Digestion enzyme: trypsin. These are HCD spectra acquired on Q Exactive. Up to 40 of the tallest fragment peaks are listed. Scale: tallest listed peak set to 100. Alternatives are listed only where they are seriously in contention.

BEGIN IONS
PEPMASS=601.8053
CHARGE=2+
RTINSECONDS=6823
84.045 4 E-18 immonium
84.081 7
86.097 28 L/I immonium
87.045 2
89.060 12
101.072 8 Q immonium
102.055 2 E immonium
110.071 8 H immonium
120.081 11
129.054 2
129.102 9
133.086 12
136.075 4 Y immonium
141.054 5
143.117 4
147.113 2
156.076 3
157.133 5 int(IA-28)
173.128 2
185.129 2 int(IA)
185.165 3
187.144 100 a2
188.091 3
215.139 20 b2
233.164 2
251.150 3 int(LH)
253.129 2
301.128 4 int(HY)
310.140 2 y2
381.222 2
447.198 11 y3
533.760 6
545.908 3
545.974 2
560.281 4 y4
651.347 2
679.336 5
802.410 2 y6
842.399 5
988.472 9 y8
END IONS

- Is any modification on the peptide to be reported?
  Negative.

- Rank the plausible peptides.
  TIADLELHYQ (99%)